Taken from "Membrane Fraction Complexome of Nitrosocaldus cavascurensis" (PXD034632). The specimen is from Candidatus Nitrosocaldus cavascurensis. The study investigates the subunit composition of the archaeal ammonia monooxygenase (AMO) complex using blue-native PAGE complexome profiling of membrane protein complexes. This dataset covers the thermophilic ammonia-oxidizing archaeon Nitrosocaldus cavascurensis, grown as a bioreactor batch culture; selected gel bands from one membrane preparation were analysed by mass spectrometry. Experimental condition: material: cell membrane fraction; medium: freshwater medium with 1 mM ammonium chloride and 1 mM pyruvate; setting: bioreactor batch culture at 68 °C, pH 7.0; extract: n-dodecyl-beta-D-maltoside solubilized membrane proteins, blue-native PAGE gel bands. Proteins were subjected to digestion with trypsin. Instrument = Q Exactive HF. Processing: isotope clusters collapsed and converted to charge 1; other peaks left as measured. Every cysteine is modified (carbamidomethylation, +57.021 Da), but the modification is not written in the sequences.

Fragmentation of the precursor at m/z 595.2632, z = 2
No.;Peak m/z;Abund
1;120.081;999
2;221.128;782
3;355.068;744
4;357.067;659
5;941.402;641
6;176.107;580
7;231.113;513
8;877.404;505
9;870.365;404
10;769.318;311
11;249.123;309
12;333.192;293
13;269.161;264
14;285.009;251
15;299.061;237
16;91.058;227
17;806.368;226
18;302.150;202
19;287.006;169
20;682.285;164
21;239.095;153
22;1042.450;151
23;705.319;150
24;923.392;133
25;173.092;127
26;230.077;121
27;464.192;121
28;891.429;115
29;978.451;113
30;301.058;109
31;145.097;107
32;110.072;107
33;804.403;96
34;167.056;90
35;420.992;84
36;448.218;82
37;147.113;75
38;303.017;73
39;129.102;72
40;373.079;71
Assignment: FTATSSM(+15.99)DWK
Match probability: 99%
Modifications: oxidation on M7; Matched intensity: 60%; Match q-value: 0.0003; From protein: Putative subtilase family protein (NCAV_0189, A0A2K5AP55); Neutral mass: 1188.512 Da; Order not fixed by the main ion series: S6-M7
Annotation: {"120.081": "immonium F", "129.102": "y_1-H2O+", "145.097": "int(TA-CO)", "147.113": "y_1+", "173.092": "int(TA)", "221.128": "a_2+", "231.113": "b_2-H2O+", "249.123": "b_2+", "302.150": "b_3-H2O+", "333.192": "y_2+", "448.218": "y_3+", "682.285": "y_5+", "705.319": "y_6-CH4SO+", "769.318": "y_6+", "806.368": "y_7-CH4SO+", "870.365": "y_7+", "877.404": "y_8-CH4SO+", "923.392": "y_8-H2O+", "941.402": "y_8+", "978.451": "y_9-CH4SO+", "1042.450": "y_9+"}